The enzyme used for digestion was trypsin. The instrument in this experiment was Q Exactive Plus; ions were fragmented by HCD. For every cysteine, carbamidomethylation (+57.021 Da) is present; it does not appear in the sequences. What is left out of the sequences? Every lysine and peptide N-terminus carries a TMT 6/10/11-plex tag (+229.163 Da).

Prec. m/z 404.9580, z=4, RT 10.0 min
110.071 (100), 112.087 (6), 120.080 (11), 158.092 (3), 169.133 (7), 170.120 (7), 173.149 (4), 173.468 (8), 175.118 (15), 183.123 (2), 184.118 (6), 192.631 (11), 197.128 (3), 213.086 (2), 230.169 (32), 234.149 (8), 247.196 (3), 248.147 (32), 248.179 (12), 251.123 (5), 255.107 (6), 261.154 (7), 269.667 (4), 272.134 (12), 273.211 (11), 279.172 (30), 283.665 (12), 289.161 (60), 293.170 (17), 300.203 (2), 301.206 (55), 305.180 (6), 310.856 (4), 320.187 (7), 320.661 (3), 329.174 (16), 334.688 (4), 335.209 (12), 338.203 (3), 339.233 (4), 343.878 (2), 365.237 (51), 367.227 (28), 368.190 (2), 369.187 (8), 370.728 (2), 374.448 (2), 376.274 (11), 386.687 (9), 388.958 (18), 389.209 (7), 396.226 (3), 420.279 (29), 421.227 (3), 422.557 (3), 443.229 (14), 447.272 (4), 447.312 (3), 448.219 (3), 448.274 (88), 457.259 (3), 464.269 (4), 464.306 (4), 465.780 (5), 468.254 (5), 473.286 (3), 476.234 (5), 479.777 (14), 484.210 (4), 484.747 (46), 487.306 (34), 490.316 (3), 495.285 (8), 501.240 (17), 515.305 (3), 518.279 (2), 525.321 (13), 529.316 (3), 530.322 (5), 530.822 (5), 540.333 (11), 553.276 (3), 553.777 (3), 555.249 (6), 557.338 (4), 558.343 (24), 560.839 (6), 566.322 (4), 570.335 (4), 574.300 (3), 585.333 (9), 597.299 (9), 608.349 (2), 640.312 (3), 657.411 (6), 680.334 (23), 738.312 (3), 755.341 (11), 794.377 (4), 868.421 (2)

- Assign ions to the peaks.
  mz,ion
175.118,y1
289.161,y2
501.240,y4
251.123,y4++
329.174,y5++
386.687,y6++
443.229,y7++
301.206,b1
448.274,b2
585.333,b3
293.170,b3++
158.092,y1-NH3
272.134,y2-NH3
484.210,y4-NH3
640.312,y5-NH3
320.661,y5-NH3++
755.341,y6-NH3
868.421,y7-NH3
273.211,a1
420.279,a2
557.338,a3
388.958,precursor-CH4SO++++
213.086,int. PD
369.187,int. DRP
110.071,imm H
112.087,imm R-NH3
120.080,imm F
230.169,whole tag
389.209,precursor-CH4SO++++ isotope

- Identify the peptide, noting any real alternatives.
    AFHM(ox)LDRPDNR (99%)

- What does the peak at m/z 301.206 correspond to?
  m/z 301.206: b1, the first residue (A), charge 1+.

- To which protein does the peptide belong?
  Uncharacterized protein (CTHT_0020030, G0S382, Chaetomium thermophilum), residues 199 to 209.

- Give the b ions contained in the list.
  b1, b2 and b3.

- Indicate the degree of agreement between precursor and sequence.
  Theory gives m/z 404.9596; the error is then -3.9 ppm.